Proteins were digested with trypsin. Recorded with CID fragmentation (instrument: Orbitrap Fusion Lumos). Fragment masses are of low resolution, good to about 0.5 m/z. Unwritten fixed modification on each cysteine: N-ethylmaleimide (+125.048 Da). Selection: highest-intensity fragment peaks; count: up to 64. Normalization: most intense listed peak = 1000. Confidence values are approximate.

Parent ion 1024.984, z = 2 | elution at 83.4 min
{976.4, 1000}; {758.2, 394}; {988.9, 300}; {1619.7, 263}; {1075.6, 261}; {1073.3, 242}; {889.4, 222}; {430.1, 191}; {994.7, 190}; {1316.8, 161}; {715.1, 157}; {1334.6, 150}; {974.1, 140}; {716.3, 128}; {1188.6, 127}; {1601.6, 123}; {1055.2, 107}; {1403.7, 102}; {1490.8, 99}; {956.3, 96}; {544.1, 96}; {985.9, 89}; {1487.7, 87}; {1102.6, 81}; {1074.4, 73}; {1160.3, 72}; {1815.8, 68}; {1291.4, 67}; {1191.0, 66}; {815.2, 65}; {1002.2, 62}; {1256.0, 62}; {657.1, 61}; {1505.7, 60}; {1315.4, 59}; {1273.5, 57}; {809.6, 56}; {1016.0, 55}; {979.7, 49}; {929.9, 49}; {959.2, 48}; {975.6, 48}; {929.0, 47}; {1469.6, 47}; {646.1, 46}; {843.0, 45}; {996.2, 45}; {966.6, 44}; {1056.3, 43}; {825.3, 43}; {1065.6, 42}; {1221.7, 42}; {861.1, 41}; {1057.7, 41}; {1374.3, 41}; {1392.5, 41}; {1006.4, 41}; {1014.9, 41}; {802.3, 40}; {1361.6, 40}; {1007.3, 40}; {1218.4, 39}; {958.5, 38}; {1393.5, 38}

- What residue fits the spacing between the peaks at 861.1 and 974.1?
  The step is 113.0; leucine or isoleucine (L/I) has residue mass 113.1 and matches it.

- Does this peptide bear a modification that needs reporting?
  Nope.

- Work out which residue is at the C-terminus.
  K (lysine).

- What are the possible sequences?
  SCDQSSQLVSMTLNPVSK
ID confidence: almost certain

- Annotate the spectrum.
  430.1 is y4, 544.1 is y5, 646.1 is b5, 657.1 is y6, 715.1 is b6-H2O, 758.2 is y7, 861.1 is b7, 889.4 is y8, 956.3 is b8-H2O, 958.5 is y9-H2O, 974.1 is b8, 976.4 is y9, 1016.0 is precursor-H2O^2, 1055.2 is b9-H2O, 1073.3 is b9, 1074.4 is b9+i, 1075.6 is y10, 1160.3 is b10, 1188.6 is y11, 1273.5 is b11-H2O, 1291.4 is b11, 1316.8 is y12, 1392.5 is b12, 1393.5 is b12+i, 1403.7 is y13, 1487.7 is b13-H2O, 1490.8 is y14, 1505.7 is b13, 1601.6 is b14-H2O, 1619.7 is b14, 1815.8 is b16

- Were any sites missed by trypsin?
  No site was missed.

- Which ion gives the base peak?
  The signal at m/z 976.4 is annotated y9: the last 9 residues (SMTLNPVSK), charge 1+.